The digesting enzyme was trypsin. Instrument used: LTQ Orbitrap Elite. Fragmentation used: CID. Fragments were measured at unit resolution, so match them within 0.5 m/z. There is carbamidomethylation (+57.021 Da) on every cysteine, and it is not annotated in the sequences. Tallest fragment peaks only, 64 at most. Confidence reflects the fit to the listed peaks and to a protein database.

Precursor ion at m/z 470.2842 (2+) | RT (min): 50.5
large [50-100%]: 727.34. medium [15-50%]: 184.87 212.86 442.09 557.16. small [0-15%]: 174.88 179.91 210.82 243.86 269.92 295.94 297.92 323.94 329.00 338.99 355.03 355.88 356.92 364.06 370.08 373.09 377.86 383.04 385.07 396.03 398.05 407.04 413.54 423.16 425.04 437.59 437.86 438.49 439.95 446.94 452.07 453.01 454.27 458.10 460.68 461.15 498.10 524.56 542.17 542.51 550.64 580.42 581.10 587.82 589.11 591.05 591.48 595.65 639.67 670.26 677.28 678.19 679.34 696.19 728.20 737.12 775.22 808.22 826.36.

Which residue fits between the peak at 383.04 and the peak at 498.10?
The distance between the peaks is 115.06, which fits the residue mass of aspartate (D), 115.03.

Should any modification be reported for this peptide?
No, none to report.

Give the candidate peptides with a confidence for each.
IVGIDPGLR (confidence 99%)

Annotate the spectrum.
m/z 174.88: y1
m/z 184.87: a2
m/z 212.86: b2
m/z 383.04: b4
m/z 425.04: y4-NH3
m/z 442.09: y4
m/z 461.15: parent-H2O^2
m/z 498.10: b5
m/z 557.16: y5
m/z 670.26: y6
m/z 727.34: y7
m/z 728.20: y7 13C
m/z 826.36: y8

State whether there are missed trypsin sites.
No missed sites.

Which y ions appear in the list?
y1, y4, y5, y6, y7 and y8.

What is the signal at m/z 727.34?
m/z 727.34 is assigned as y7, that is, the last 7 residues (GIDPGLR), charge 1+.